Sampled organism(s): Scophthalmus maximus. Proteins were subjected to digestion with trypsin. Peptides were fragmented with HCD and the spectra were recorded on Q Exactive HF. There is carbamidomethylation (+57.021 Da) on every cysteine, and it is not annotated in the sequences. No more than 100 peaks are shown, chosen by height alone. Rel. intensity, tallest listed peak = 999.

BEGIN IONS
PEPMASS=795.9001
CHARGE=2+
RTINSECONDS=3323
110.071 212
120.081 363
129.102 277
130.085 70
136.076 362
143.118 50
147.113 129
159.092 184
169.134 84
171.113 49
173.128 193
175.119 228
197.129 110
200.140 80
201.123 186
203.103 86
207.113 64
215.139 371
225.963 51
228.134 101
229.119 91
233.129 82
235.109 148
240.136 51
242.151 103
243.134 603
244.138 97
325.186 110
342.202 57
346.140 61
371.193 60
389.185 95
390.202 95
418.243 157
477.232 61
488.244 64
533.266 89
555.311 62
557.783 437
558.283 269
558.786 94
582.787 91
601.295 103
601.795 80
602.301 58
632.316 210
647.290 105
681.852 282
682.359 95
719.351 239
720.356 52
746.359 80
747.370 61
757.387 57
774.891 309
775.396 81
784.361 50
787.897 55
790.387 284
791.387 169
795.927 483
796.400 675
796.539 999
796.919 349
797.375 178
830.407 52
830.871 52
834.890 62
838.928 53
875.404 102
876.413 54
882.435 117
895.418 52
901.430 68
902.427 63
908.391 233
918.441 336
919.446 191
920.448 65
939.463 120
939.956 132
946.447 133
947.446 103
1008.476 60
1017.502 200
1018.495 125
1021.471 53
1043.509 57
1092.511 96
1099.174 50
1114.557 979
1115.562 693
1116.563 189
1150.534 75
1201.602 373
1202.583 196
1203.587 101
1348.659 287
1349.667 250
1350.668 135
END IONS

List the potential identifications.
{"IEFSPVQAWN[Deamidated]SGVR": "99%"}

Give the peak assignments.
120.081 (F immonium) | 159.092 (W immonium) | 169.134 (int. PV-CO) | 175.119 (y1) | 197.129 (int. PV) | 200.140 (int. VQ-CO) | 207.113 (int. FS-CO) | 215.139 (a2) | 228.134 (int. VQ) | 235.109 (int. FS) | 243.134 (b2) | 244.138 (b2 M+1) | 325.186 (int. PVQ) | 390.202 (b3) | 418.243 (y4) | 477.232 (b4) | 533.266 (y5) | 557.783 (y10++) | 558.283 (y10++ M+1) | 558.786 (y10++ M+2) | 601.295 (y11++) | 601.795 (y11++ M+1) | 602.301 (y11++ M+2) | 719.351 (y6) | 720.356 (y6 M+1) | 790.387 (y7) | 791.387 (y7 M+1) | 901.430 (y8-NH3) | 902.427 (y8-NH3 M+1) | 918.441 (y8) | 919.446 (y8 M+1) | 920.448 (y8 M+2) | 1017.502 (y9) | 1114.557 (y10) | 1115.562 (y10 M+1) | 1116.563 (y10 M+2) | 1201.602 (y11) | 1348.659 (y12) | 1349.667 (y12 M+1) | 1350.668 (y12 M+2)

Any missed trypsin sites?
Zero.

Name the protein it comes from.
MICOS complex subunit MIC13 (micos13, A0A2U9C4U3), residues 71 to 84.